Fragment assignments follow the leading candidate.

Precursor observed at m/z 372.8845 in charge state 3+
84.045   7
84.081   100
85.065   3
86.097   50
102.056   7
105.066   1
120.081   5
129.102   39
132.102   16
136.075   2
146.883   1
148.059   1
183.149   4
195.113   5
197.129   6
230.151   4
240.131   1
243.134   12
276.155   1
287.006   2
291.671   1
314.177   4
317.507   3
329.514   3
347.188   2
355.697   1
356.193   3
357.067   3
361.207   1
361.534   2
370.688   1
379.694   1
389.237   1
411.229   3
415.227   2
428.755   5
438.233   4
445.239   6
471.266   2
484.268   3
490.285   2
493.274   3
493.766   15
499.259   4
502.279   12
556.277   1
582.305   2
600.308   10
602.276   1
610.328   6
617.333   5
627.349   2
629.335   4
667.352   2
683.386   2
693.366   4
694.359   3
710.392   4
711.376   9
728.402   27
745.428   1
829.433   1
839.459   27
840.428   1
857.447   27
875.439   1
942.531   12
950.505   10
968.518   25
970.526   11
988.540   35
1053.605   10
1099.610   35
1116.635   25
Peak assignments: 84.045 (imm(E-H2O)), 84.081 (imm(K-NH3)), 86.097 (imm(L/I)), 102.056 (imm(E)), 132.102 (y1), 243.134 (y2-H2O), 314.177 (b5++), 355.697 (b6-H2O++), 356.193 (b6-NH3++), 389.237 (y3), 428.755 (b7++), 445.239 (y7++), 484.268 (b8-H2O++), 490.285 (y4), 493.274 (b8++), 499.259 (int(VRNE)), 610.328 (b5-NH3), 627.349 (b5), 710.392 (b6-H2O), 711.376 (b6-NH3), 728.402 (b6), 839.459 (b7-NH3), 968.518 (b8-NH3), 970.526 (y8-H2O), 988.540 (y8), 1116.635 (p)
Peptide matches:
- KVRNETKEL, 99%
Modified residues: none
Elemental formula: C47H85N15O16
Intensity explained: 60%
From protein: Growth factor receptor-bound protein 10 (GRB10, Q13322)
Taxon: Homo sapiens
Stretches of unproven order: R3-E5

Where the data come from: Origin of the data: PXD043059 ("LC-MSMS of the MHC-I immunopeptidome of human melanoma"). Organism: Homo sapiens. Sample conditions: extract: MHC class I immunoprecipitated peptides. Note that the peptides were measured with no protease digestion. Acquisition instrument: orbitrap.